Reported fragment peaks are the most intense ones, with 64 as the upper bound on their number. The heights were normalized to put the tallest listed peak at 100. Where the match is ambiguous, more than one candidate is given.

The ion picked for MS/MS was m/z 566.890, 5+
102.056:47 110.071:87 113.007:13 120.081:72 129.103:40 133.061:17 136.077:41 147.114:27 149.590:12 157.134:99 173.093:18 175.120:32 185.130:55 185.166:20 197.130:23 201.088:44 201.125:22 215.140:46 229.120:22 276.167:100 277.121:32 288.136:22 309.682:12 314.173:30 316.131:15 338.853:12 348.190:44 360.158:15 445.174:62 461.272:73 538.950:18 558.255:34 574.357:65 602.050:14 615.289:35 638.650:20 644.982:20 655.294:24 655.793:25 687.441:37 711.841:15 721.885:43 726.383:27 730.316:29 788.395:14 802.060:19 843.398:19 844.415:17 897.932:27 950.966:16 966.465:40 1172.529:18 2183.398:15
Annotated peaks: 175.120 (y1) | 276.167 (y2) | 615.289 (y5) | 730.316 (y6) | 843.398 (y7) | 1172.529 (y10) | 655.294 (y11++) | 711.841 (y12++) | 897.932 (y16++) | 966.465 (y17++) | 802.060 (y21+++) | 185.130 (b2) | 314.173 (b3) | 157.134 (a2) | 102.056 (imm E) | 110.071 (imm H) | 655.793 (y11++ isotope)
Interpretation: LAEIVEMIHTASLLHDDVIDHSDTR - 99%
Intensity explained: 40%
Protein: Hexaprenyl pyrophosphate synthase, mitochondrial (COQ1, P18900)
Species: Saccharomyces cerevisiae
Residues whose order the peaks leave open: L1-A2, V5-I8, T10-L13, D16-V18, H21-D23

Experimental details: Sample species: Saccharomyces cerevisiae. Conditions of this sample: material: mitochondria; genotype: fmp40 deletion; method: Orbitrap Exploris 480, DDA positive mode. The protease used was trypsin. Tandem mass spectra were obtained by HCD.